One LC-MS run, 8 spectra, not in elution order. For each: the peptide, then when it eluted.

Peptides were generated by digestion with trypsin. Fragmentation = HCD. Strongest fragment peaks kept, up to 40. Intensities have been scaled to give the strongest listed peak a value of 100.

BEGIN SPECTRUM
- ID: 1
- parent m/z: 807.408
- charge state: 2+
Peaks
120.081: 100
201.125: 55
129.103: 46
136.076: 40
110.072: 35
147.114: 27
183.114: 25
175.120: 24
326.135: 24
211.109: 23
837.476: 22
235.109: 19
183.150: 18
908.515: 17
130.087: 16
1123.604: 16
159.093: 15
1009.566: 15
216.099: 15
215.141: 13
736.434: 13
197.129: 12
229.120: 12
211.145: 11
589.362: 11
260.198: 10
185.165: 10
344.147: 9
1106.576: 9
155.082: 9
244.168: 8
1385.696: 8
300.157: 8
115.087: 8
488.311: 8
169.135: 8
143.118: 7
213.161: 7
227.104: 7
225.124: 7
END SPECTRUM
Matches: {"EVDFNTATFTDILK": "99%"}
Peak identities: 120.081: immonium F, 129.103: y1-H2O, 130.087: y1-NH3, 147.114: y1, 201.125: a2, 211.109: b2-H2O, 216.099: int NT, 229.120: b2, 260.198: y2, 326.135: b3-H2O, 344.147: b3, 488.311: y4, 589.362: y5, 736.434: y6, 837.476: y7, 908.515: y8, 1009.566: y9, 1106.576: y10-NH3, 1123.604: y10, 1385.696: y12
tR = 70.1 min

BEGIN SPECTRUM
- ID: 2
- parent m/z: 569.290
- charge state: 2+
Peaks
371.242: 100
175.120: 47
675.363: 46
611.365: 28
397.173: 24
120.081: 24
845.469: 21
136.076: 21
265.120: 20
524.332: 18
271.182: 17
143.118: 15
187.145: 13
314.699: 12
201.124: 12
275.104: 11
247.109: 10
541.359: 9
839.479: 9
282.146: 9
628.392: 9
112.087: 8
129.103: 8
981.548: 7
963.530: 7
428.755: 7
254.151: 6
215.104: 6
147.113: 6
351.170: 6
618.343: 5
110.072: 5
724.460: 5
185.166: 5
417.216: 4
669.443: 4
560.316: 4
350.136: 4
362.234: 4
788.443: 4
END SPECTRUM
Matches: {"EYGIGAQMLR": "99%"}
Peak identities: 112.087: immonium R-NH3, 136.076: immonium Y, 175.120: y1, 265.120: a2, 275.104: b2-H2O, 350.136: b3, 618.343: y5, 675.363: y6, 788.443: y7, 845.469: y8
tR = 39.9 min

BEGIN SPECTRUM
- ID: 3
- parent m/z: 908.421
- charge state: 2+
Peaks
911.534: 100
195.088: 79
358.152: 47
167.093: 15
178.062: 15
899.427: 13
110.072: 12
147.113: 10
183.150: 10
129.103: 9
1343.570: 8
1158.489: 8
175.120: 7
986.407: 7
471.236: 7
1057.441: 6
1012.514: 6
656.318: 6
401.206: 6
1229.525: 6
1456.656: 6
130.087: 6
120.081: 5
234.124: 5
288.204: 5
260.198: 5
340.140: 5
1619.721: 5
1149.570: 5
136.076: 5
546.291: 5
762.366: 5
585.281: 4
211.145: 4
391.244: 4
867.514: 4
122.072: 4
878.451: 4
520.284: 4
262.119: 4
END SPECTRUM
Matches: {"NFFEEHLHTDEEIR": "99%"}
Peak identities: 110.072: immonium H, 120.081: immonium F, 175.120: y1, 234.124: a2, 262.119: b2, 288.204: y2, 546.291: y4, 762.366: y6, 899.427: y7, 1012.514: y8, 1149.570: y9
tR = 34.6 min

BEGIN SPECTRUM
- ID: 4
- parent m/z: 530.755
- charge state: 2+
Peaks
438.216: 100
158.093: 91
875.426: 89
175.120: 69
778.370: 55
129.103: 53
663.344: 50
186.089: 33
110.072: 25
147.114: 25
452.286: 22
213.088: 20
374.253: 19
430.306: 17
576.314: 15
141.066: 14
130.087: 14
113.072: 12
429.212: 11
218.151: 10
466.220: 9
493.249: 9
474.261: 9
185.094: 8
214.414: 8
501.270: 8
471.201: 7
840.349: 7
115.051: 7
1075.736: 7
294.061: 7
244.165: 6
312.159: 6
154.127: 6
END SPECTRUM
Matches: {"NAPDSSDAKR": "99%"}
Peak identities: 158.093: a2, 175.120: y1, 185.094: int PD-CO, 186.089: b2, 213.088: int PD, 374.253: y3, 429.212: y8-H2O(2+), 438.216: y8(2+), 576.314: y5, 663.344: y6, 778.370: y7, 875.426: y8
tR = 8.5 min

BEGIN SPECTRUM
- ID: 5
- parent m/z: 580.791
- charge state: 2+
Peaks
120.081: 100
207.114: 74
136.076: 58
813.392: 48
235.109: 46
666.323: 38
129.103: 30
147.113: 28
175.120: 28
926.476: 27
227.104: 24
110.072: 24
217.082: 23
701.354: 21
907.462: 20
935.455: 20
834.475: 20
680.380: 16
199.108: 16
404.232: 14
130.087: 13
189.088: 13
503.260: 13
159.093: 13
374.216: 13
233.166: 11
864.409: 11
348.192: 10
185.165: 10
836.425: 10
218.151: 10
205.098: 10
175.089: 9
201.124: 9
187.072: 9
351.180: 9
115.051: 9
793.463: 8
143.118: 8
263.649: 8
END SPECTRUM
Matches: {"SFLFYEAQR": "99%"}
Peak identities: 120.081: immonium F, 136.076: immonium Y, 175.120: y1, 207.114: a2, 235.109: b2, 348.192: b3, 374.216: y3, 503.260: y4, 666.323: y5, 813.392: y6, 926.476: y7
tR = 46.1 min

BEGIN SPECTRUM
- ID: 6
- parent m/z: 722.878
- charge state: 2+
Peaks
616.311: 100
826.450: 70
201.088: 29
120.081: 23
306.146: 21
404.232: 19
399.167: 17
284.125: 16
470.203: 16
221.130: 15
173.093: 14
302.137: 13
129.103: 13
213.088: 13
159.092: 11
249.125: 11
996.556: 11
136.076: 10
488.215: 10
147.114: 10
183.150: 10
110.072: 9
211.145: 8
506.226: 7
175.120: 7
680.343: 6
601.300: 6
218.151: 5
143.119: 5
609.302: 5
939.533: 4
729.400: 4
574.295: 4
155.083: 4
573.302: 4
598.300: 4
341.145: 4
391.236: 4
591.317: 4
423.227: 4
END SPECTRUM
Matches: {"AETFGIPIPDWAK": "99%"}
Peak identities: 120.081: immonium F, 129.103: y1-H2O, 147.114: y1, 159.092: immonium W, 173.093: a2, 183.150: int IP-CO, 201.088: b2, 211.145: int IP, 213.088: int PD, 218.151: y2, 221.130: int TF-CO, 249.125: int TF, 284.125: b3-H2O, 302.137: b3, 306.146: int TFG, 399.167: int PDW, 404.232: y3, 423.227: int PIPD, 470.203: int PDWA, 488.215: b5-H2O, 506.226: b5, 598.300: y5-H2O, 601.300: b6-H2O, 609.302: int PIPDW, 616.311: y5, 680.343: int PIPDWA, 729.400: y6, 826.450: y7, 939.533: y8, 996.556: y9
tR = 70.5 min

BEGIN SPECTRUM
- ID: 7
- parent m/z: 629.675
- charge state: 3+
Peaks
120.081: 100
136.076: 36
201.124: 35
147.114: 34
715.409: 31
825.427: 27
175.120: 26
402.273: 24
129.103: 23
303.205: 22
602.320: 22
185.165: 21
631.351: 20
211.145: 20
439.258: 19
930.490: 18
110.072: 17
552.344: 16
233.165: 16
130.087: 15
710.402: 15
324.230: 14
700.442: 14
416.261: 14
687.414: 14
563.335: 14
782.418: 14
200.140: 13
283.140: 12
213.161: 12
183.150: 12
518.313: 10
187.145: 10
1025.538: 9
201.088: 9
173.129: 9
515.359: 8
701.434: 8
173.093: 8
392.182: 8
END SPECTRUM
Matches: {"IPLIDYLEDDANIVGVK": "99%"}
Peak identities: 129.103: y1-H2O, 130.087: y1-NH3, 136.076: immonium Y, 147.114: y1, 183.150: a2, 211.145: b2, 303.205: y3, 324.230: b3, 392.182: int IDY, 402.273: y4, 439.258: int PLID, 515.359: y5, 552.344: b5, 602.320: int PLIDY, 687.414: a6, 700.442: y7, 715.409: b6, 930.490: y9
tR = 79.4 min

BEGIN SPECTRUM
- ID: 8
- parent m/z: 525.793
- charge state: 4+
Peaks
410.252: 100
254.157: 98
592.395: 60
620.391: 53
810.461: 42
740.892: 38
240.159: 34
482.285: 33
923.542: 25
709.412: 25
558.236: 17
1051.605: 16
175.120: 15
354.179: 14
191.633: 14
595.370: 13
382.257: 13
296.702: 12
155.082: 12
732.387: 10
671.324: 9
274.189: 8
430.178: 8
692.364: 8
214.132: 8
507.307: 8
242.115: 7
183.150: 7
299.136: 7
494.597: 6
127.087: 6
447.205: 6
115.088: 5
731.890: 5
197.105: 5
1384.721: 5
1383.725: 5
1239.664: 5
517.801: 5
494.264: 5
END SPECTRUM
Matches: {"GRPVPIPGSGMQLTNIAHVR": "99%"}
Peak identities: 127.087: int PG-CO, 155.082: int PG, 175.120: y1, 197.105: b2-NH3, 214.132: b2, 242.115: int PGS, 254.157: b5(2+), 274.189: y2, 299.136: int PGSG, 382.257: a4, 410.252: b4, 430.178: int PGSGM, 482.285: y4, 494.264: y14(3+), 494.597: y14(3+) 13C, 507.307: b5, 558.236: int PGSGMQ, 592.395: a6, 595.370: y5, 620.391: b6, 692.364: y13(2+), 709.412: y6, 731.890: y14-H2O(2+), 740.892: y14(2+), 810.461: y7, 923.542: y8, 1051.605: y9, 1239.664: y11, 1383.725: y13, 1384.721: y13 13C
tR = 39.3 min